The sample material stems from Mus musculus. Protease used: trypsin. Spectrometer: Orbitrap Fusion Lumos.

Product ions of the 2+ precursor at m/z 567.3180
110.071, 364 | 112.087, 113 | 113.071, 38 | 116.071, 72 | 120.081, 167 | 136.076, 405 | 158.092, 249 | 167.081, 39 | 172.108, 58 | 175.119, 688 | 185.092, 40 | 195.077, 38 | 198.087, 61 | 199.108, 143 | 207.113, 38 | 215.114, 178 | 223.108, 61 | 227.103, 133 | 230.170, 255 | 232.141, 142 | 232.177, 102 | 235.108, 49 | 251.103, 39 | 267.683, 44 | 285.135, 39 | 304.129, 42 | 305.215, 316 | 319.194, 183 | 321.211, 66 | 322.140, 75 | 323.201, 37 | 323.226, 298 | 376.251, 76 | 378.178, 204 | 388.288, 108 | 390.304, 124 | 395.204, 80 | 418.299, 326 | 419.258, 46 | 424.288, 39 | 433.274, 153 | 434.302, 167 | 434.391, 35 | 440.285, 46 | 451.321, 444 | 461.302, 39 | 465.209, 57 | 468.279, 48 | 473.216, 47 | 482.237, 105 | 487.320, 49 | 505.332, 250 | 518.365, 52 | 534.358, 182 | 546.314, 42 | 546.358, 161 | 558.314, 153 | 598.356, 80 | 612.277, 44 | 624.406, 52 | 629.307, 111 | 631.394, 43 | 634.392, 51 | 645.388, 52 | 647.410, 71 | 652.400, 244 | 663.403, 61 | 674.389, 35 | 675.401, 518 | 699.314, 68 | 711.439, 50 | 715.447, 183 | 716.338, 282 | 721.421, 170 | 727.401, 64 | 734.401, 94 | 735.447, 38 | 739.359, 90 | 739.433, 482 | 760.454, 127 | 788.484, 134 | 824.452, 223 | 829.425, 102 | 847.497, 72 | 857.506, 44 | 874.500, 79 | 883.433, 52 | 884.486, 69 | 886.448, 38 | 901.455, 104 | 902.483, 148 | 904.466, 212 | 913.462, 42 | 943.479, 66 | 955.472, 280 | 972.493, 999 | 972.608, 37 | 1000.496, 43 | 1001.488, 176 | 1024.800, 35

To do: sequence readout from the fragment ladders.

The precursor at m/z 567.3180 with charge 2+ has a neutral mass of 1132.621 Da.

y ladder, read from the C-terminal end, beginning with water plus a proton (19.018):
y1 175.119: +156.101 = R
y2 232.141: +57.022 = G
y3 395.204: +163.063 = Y
y4 482.237: +87.033 = S
y5 629.307: +147.070 = F
y6 716.338: +87.031 = S
Step from the final y ion to the whole peptide (MH+): 417.29 = L/I with the terminal +304.21

b series read N-terminus first; origin at a proton (1.007):
b1 418.299: +417.292 = L/I with the terminal +304.21
b2 505.332: +87.033 = S
b3 652.400: +147.068 = F
b4 739.433: +87.033 = S
Step from the final b ion to the whole peptide (MH+ - H2O): 376.19 = residues left unassigned

Match = [TMTpro]-LSFSYGR, mass (calc.) = 1132.620 Da. Caveat: nothing in these steps tells L from I.

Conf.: near certain, 99%
Interpreted peaks: 175.12 [y1], 232.14 [y2], 395.20 [y3], 482.24 [y4], 629.31 [y5], 716.34 [y6], 418.30 [b1], 505.33 [b2], 652.40 [b3], 739.43 [b4], 158.09 [y1-NH3], 215.11 [y2-NH3], 378.18 [y3-NH3], 465.21 [y4-NH3], 612.28 [y5-NH3], 699.31 [y6-NH3], 487.32 [b2-H2O], 634.39 [b3-H2O], 721.42 [b4-H2O], 884.49 [b5-H2O], 390.30 [a1], 624.41 [a3], 711.44 [a4], 558.31 [precursor-H2O 2+], 304.13 [internal SFS-H2O], 322.14 [internal SFS], 112.09 [immonium R-NH3], 120.08 [immonium F], 136.08 [immonium Y], 305.22 [cleaved tag]